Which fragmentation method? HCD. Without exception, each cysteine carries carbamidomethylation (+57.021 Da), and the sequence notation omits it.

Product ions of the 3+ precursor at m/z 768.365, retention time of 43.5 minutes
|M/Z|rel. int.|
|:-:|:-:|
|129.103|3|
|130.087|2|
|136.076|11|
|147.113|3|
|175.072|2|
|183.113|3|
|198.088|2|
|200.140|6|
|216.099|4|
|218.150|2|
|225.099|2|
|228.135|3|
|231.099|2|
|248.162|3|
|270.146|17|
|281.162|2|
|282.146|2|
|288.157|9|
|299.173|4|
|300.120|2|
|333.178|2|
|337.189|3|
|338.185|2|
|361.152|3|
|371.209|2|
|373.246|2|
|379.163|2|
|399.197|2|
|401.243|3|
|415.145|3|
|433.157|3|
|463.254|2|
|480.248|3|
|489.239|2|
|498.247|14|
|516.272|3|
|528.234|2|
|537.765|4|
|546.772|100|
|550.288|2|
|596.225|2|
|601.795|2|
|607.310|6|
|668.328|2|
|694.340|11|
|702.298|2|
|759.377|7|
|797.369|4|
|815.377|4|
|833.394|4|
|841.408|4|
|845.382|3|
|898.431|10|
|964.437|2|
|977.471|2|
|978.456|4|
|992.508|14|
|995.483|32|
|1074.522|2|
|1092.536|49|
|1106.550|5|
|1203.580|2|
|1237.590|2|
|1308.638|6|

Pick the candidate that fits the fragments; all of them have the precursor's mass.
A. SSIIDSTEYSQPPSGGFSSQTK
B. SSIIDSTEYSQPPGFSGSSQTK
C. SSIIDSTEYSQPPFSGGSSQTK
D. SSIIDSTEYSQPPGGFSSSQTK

Chosen: B (SSIIDSTEYSQPPGFSGSSQTK). Matched b and y ions: 14 for A, 17 for B, 15 for C and 15 for D.

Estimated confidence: almost certain, 99%
Assignments: 129.103 y1-H2O | 130.087 y1-NH3 | 136.076 imm. Y | 147.113 y1 | 175.072 b2 | 198.088 internal-SQ-H2O | 216.099 internal-SQ | 231.099 internal-TE | 248.162 y2 | 270.146 b3-H2O | 288.157 b3 | 361.152 internal-YSQ-H2O | 373.246 a4 | 379.163 internal-YSQ | 401.243 b4 | 433.157 internal-DSTE | 463.254 y4 | 489.239 y10-H2O++ | 498.247 y10++ | 516.272 b5 | 537.765 y11-H2O++ | 546.772 y11++ | 550.288 y5 | 601.795 y12-H2O++ | 607.310 y6 | 694.340 y7 | 815.377 b8-H2O | 833.394 b8 | 841.408 y8 | 898.431 y9 | 977.471 y10-H2O | 995.483 y10 | 1074.522 y11-H2O | 1092.536 y11 | 1203.580 y12-NH3